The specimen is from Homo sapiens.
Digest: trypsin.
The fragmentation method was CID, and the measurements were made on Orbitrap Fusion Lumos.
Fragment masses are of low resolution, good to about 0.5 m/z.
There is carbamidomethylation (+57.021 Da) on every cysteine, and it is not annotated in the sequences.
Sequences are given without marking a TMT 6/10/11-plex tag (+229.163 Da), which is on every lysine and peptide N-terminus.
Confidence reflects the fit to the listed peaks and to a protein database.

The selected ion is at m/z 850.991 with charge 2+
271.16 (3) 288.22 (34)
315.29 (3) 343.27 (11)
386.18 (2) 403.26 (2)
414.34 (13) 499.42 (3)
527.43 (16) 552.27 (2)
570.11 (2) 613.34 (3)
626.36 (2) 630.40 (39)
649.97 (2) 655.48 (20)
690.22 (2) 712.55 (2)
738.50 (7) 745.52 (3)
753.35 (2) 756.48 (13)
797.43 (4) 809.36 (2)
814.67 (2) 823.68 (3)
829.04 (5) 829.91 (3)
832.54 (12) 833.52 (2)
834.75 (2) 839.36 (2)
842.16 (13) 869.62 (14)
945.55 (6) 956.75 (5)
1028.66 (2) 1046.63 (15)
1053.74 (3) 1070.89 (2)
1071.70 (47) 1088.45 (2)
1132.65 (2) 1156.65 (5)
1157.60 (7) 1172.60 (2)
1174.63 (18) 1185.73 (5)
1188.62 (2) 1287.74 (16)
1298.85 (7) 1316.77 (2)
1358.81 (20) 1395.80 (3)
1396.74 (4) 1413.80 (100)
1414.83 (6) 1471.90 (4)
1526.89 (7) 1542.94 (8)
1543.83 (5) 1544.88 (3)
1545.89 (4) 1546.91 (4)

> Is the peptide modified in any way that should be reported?
Nope.

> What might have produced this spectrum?
1) LAIQTISDNLDLR | secure

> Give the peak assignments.
y2 (288.22) | y3 (403.26) | y5 (630.40) | y6 (745.52) | y7 (832.54) | y8 (945.55) | y9 (1046.63) | y10 (1174.63) | y11 (1287.74) | y12 (1358.81) | b1 (343.27) | b2 (414.34) | b3 (527.43) | b4 (655.48) | b5 (756.48) | b6 (869.62) | b7 (956.75) | b8 (1071.70) | b9 (1185.73) | b10 (1298.85) | b11 (1413.80) | b12 (1526.89) | y2-NH3 (271.16) | y5-NH3 (613.34) | y10-H2O (1156.65) | y10-NH3 (1157.60) | b5-H2O (738.50) | b8-H2O (1053.74) | b11-H2O (1395.80) | b11-NH3 (1396.74) | a1 (315.29) | prec-H2O 2+ (842.16) | y7 13C (833.52) | b11 13C (1414.83)

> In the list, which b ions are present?
b1, b2, b3, b4, b5, b6, b7, b8, b9, b10, b11 and b12.

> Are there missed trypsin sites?
The peptide contains none.

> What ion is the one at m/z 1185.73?
The peak at m/z 1185.73 comes from b9, that is, the first 9 residues (LAIQTISDN), charge 1+.

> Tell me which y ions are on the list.
y2, y3, y5, y6, y7, y8, y9, y10, y11 and y12.